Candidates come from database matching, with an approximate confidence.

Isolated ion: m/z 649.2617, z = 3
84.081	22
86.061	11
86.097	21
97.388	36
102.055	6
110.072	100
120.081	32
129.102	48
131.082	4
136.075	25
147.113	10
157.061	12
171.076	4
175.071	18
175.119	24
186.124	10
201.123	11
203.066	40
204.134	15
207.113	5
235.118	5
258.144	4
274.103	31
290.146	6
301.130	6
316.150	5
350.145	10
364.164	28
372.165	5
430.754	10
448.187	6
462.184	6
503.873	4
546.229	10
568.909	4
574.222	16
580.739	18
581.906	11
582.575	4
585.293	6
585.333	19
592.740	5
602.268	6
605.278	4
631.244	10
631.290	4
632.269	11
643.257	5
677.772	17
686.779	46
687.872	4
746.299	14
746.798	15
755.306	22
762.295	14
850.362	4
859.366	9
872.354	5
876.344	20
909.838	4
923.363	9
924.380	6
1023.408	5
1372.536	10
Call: SDAYHPDHFNC(+57.02)THC(+57.02)GK
Probability correct: 0.99
Could also be: none
Elemental formula: C81H112N26O27S2
Error: +0.1 ppm
Intensity explained: 72%
Source protein: LIM and senescent cell antigen-like-containing domain protein 2 (LIMS2, Q7Z4I7)
Observed mass: 1944.763 Da
Residues whose order the peaks leave open: S1-D2, P6-D7, T12-H13
Peak annotations: 84.081: immonium K-NH3, 110.072: immonium H, 120.081: immonium F, 129.102: y1-H2O+, 136.075: immonium Y, 147.113: y1+, 175.071: a2+, 186.124: y2-H2O+, 203.066: b2+, 204.134: y2+, 235.118: int. HP, 274.103: b3+, 301.130: int. YH, 350.145: int. HPD, 364.164: y3+, 372.165: int. AYH, 462.184: b8++, 546.229: a5+, 574.222: b5+, 580.739: y9++, 581.906: y14+++, 592.740: b10++, 602.268: y5+, 643.257: prec-H2O+++, 677.772: y11-H2O++, 686.779: y11++, 746.299: y12-H2O++, 746.798: y12-NH3++, 755.306: y12++, 762.295: y6+, 872.354: y14++, 876.344: y7+, 923.363: b8+, 1023.408: y8+, 1372.536: y11+

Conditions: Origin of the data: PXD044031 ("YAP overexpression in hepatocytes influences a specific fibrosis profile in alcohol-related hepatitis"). The sample material stems from Homo sapiens. The study examines fibrogenesis in severe alcohol-related hepatitis and how YAP-activated hepatocytes influence myofibroblast stimulation. Bulk proteomics compared soluble and insoluble protein fractions of liver tissue from patients with severe alcohol-related hepatitis, alcohol-related cirrhosis and healthy controls. The digest was prepared with trypsin. Fragmentation was carried out by HCD, with Q Exactive Plus as the instrument.